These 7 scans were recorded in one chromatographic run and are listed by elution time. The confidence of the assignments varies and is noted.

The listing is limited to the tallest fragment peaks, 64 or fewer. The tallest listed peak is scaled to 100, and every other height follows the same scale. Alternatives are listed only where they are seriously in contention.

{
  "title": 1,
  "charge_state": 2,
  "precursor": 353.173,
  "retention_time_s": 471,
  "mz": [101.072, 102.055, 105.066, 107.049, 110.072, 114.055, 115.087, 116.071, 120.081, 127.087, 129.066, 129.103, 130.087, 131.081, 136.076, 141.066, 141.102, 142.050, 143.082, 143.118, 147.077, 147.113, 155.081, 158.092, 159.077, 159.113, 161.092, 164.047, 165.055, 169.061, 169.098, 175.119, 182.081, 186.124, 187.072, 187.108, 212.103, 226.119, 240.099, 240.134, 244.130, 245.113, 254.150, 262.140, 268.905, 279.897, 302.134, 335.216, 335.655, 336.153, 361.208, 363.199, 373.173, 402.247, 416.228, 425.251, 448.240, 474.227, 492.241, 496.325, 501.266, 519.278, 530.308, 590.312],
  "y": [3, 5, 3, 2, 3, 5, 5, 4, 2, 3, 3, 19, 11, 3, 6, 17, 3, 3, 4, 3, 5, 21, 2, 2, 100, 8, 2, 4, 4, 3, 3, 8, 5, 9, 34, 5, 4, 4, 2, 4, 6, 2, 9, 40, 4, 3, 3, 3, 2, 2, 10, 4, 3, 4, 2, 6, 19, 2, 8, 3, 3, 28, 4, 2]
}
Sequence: DAASVDK (firm, 99%)
Mods: none; Chemical formula: C28H48N8O13; Share of listed intensity explained: 65%
Explained peaks: 115.09 [int. AA-CO]; 129.10 [y1-H2O]; 130.09 [y1-NH3]; 143.08 [int. AA]; 147.11 [y1]; 159.08 [a2]; 159.11 [int. SV-CO]; 169.06 [b2-H2O]; 169.10 [int. SV-H2O]; 187.07 [b2]; 187.11 [int. SV]; 240.10 [b3-H2O]; 244.13 [y2-H2O]; 245.11 [y2-NH3]; 262.14 [y2]; 302.13 [int. SVD]; 361.21 [y3]; 373.17 [int. ASVD]; 448.24 [y4]; 501.27 [y5-H2O]; 519.28 [y5]; 590.31 [y6]

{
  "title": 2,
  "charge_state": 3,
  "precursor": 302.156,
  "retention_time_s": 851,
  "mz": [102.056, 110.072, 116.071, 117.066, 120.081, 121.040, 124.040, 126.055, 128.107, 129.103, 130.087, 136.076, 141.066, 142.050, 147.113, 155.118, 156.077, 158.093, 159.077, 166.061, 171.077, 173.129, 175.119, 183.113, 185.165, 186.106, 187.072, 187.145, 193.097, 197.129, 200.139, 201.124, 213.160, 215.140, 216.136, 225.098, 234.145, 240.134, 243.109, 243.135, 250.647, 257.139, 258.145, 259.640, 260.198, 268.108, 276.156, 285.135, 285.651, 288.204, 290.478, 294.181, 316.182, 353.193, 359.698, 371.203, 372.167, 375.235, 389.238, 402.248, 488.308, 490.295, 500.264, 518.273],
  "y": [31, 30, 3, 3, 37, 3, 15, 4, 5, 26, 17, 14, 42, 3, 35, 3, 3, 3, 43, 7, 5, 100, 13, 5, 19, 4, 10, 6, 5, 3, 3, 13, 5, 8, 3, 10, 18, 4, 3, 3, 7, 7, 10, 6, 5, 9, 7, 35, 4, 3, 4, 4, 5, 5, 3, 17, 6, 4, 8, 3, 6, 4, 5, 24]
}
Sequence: GESLFHSK (firm, 99%)
Mods: none; Chemical formula: C40H61N11O13; Share of listed intensity explained: 44%
Explained peaks: 102.06 [imm(E)]; 110.07 [imm(H)]; 120.08 [imm(F)]; 129.10 [y1-H2O]; 130.09 [y1-NH3]; 147.11 [y1]; 159.08 [a2]; 186.11 [y3(2+)]; 187.07 [b2]; 216.14 [y2-H2O]; 234.15 [y2]; 240.13 [y6(3+)]; 259.64 [y4(2+)]; 316.18 [y5(2+)]; 353.19 [y3-H2O]; 359.70 [y6(2+)]; 371.20 [y3]; 372.17 [int. FHS]; 500.26 [y4-H2O]; 518.27 [y4]

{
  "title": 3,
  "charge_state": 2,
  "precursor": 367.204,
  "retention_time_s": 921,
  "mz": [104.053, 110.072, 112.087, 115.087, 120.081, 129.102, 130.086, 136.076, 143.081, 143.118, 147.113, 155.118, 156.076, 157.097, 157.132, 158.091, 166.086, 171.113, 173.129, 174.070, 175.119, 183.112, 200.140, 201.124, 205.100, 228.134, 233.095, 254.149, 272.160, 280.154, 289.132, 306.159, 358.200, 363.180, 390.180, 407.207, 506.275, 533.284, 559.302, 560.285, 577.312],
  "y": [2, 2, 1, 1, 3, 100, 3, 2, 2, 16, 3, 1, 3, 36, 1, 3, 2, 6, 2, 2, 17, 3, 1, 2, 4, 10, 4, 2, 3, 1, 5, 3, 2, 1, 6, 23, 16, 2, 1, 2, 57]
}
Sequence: SIAVGMR (fair, 75%)
Explained peaks: 104.05 [imm(M)]; 112.09 [imm(R-NH3)]; 158.09 [y1-NH3]; 173.13 [a2]; 175.12 [y1]; 183.11 [b2-H2O]; 201.12 [b2]; 254.15 [b3-H2O]; 272.16 [b3]; 289.13 [y2-NH3]; 306.16 [y2]; 358.20 [p-H2O(2+)]; 363.18 [y3]; 533.28 [y5]

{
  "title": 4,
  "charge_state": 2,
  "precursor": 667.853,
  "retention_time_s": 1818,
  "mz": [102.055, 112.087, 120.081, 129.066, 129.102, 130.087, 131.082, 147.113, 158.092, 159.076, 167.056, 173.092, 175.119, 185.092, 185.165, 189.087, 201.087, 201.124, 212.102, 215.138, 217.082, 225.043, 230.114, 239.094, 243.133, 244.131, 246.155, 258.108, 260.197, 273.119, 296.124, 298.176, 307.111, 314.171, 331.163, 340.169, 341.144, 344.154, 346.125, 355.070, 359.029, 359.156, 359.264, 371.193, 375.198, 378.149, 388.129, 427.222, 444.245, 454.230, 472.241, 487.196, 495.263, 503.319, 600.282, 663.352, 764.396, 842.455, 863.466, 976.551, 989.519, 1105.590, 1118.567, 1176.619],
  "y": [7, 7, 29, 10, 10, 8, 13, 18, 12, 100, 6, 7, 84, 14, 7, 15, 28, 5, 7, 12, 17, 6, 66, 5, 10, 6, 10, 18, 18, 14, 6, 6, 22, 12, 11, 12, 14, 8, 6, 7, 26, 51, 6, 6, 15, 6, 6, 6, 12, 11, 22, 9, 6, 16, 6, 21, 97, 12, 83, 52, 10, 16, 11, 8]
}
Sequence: TGAELVTC[+57.0215]GSVLK (firm, 99%)
Mods: carbamidomethylation on C8; Chemical formula: C56H99N15O20S; Share of listed intensity explained: 66%
Explained peaks: 102.06 [imm(E)]; 129.07 [int. GA]; 129.10 [y1-H2O]; 130.09 [y1-NH3]; 131.08 [a2]; 147.11 [y1]; 159.08 [b2]; 173.09 [int. AE-CO]; 201.09 [int. AE]; 201.12 [int. VT]; 212.10 [b3-H2O]; 215.14 [int. EL-CO]; 230.11 [b3]; 243.13 [int. EL]; 244.13 [int. GSV]; 258.11 [int. GAE]; 260.20 [y2]; 314.17 [int. AEL]; 331.16 [a4]; 341.14 [b4-H2O]; 359.16 [b4]; 359.26 [y3]; 371.19 [int. GAEL]; 444.25 [a5]; 454.23 [b5-H2O]; 472.24 [b5]; 503.32 [y5]; 663.35 [y6]; 764.40 [y7]; 863.47 [y8]; 976.55 [y9]; 1105.59 [y10]; 1176.62 [y11]

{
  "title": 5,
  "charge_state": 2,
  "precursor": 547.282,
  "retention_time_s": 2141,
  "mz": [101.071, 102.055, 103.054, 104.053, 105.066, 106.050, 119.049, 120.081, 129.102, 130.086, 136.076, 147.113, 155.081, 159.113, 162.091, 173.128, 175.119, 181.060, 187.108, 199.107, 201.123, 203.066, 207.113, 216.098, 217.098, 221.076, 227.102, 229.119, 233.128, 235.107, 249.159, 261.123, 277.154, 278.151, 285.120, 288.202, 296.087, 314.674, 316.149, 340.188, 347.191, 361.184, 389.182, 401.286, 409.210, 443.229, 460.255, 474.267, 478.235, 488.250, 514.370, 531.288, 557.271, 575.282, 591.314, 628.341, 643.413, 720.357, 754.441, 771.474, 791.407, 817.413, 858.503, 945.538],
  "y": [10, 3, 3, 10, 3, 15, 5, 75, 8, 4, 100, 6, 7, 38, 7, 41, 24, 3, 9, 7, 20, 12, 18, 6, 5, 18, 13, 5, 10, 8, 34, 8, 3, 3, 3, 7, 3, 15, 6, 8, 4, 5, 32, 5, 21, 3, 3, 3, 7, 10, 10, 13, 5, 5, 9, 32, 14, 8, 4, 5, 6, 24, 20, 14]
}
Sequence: YLPELMAEK (good, 90%)
Mods: none; Chemical formula: C50H80N10O15S; Share of listed intensity explained: 29%
Explained peaks: 102.06 [imm(E)]; 104.05 [imm(M)]; 129.10 [y1-H2O]; 130.09 [y1-NH3]; 136.08 [imm(Y)]; 147.11 [y1]; 249.16 [a2]; 277.15 [b2]; 340.19 [int. LPE]; 347.19 [y3]; 409.21 [y7(2+)]; 478.24 [y4]; 591.31 [y5]; 720.36 [y6]; 817.41 [y7]

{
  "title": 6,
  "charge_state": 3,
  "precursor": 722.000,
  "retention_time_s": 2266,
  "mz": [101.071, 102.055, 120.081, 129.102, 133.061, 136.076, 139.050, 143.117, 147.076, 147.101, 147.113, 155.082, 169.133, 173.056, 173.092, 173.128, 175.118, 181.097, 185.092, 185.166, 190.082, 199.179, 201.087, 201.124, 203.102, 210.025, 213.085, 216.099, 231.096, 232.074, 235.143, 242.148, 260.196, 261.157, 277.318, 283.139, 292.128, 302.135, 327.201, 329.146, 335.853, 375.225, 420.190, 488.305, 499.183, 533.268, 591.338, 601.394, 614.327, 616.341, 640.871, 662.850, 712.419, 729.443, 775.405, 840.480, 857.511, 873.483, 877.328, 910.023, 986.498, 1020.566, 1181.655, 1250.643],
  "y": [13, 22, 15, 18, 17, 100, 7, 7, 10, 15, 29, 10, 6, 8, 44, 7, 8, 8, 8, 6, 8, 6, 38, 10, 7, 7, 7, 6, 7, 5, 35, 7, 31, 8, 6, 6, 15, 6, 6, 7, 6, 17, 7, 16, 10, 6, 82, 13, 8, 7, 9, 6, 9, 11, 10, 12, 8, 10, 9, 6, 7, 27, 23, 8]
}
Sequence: none found

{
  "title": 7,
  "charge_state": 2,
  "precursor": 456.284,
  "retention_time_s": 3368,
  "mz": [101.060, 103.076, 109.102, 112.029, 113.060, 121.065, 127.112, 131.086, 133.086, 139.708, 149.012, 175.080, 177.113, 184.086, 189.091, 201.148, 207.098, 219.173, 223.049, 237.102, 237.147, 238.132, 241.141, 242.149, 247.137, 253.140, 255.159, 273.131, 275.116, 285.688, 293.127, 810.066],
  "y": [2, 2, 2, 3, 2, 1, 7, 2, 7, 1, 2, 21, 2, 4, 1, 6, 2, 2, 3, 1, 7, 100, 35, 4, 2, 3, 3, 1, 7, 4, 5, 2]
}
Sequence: none found

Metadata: Sample: Homo sapiens. Sample details: strain: HCT116 (prey membrane proteins); material: streptavidin pull-down eluate; genotype: radD deletion F. nucleatum bait; treatment: bait: biotinylated F. nucleatum membrane proteins. The digest was prepared with trypsin. For these measurements the instrument was Q Exactive HF and fragmentation was done by HCD.